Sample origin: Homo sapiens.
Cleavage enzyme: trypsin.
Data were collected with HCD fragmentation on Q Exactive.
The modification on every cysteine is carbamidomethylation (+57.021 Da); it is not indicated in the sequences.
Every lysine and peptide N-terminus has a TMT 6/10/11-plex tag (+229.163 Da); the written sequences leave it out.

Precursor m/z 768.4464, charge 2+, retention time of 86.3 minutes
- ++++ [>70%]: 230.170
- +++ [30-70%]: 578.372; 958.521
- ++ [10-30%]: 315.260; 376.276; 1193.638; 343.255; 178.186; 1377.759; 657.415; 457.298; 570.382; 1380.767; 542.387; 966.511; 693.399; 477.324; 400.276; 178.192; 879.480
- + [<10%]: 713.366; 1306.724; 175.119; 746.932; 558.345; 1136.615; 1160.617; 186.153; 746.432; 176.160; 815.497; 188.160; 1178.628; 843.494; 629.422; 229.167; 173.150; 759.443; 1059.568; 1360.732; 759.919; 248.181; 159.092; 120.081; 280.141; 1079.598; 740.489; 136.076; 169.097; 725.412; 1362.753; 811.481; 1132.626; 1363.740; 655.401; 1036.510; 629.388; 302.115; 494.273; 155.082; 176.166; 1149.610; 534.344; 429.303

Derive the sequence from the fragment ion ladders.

Precursor record: m/z 768.4464 | charge 2+ | neutral mass 1534.878 Da.

y ladder as read from the C-terminus, with water plus a proton (19.018) as the base:
y1 376.276: +357.258 = K(+229.16)
y2 477.324: +101.048 = T
y3 578.372: +101.048 = T
y4 693.399: +115.027 = D
y5 879.480: +186.081 = W
y6 966.511: +87.031 = S
y7 1079.598: +113.087 = L/I
y8 1136.615: +57.017 = G
y9 1193.638: +57.023 = G
Final y -> MH+: 342.25 = L/I with the terminal +229.16

From the N-terminus, the b series, with one proton (1.007) as its origin:
b1 343.255: +342.248 = L/I with the terminal +229.16
b2 400.276: +57.021 = G
b3 457.298: +57.022 = G
b4 570.382: +113.084 = L/I
b5 657.415: +87.033 = S
b6 843.494: +186.079 = W
b7 958.521: +115.027 = D
b8 1059.568: +101.047 = T
b9 1160.617: +101.049 = T
Subtract the last b ion from the whole peptide (MH+, less water): 357.26 = K(+229.16)

The peptide in the match is IGGLSWDTTK, at 1534.876 Da by calculation. These steps cannot tell L from I.

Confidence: confident, 99%
Peak labels: imm W = 159.092, tag ion = 230.170, internal WD = 302.115, a1 = 315.260, b1 = 343.255, y1 = 376.276, b2 = 400.276, a3 = 429.303, b3 = 457.298, y2 = 477.324, a4 = 542.387, b4 = 570.382, y3 = 578.372, a5 = 629.422, b5 = 657.415, y4 = 693.399, prec-H2O 2+ = 759.443, a6 = 815.497, b6 = 843.494, y5 = 879.480, b7 = 958.521, y6 = 966.511, b8 = 1059.568, y7 = 1079.598, a9 = 1132.626, y8 = 1136.615, b9 = 1160.617, y9 = 1193.638